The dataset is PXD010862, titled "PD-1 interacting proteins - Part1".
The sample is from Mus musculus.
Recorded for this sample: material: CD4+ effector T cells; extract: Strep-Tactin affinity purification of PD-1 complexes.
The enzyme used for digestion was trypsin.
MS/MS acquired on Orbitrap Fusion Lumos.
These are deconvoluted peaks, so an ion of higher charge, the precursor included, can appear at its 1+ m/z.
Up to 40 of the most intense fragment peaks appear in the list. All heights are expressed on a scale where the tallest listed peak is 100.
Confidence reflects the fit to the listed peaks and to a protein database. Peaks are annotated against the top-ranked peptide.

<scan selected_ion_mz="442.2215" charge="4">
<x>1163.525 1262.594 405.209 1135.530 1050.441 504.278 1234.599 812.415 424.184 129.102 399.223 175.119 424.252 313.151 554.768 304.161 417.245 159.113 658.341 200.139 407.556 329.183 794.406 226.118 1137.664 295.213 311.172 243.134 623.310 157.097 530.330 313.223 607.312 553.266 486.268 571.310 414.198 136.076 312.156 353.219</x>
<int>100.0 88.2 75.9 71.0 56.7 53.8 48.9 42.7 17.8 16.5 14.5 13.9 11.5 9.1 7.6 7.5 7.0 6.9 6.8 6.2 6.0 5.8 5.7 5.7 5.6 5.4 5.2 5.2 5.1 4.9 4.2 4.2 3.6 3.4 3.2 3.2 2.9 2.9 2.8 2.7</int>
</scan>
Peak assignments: y1 +R (175.119), y2 +E (304.161), y3 +T (405.209), y4 +V (504.278), y10++ (554.768), b2 +AK (200.139), b3 +I (313.223), b5 +EE (571.310), b6 +S (658.341), b8 +PG (812.415), b10 +AE(ca) (1050.441), b11 +L (1163.525), b12 +V (1262.594), y4-H2O (486.268), b3-H2O (295.213), b4-H2O (424.252), b8-H2O (794.406), a11 (1135.530), a12 (1234.599), int. PGA (226.118), int. IE (243.134), int. SPGA (313.151)
Top hit: AKIEESPGAELVVTER plus a calcium ion in place of two protons (+37.947 Da), site not determined
Reliability: fairly confident
From protein: Programmed cell death protein 1 (Pdcd1, Q02242)
Residues: 132-147
Taxon: Mus musculus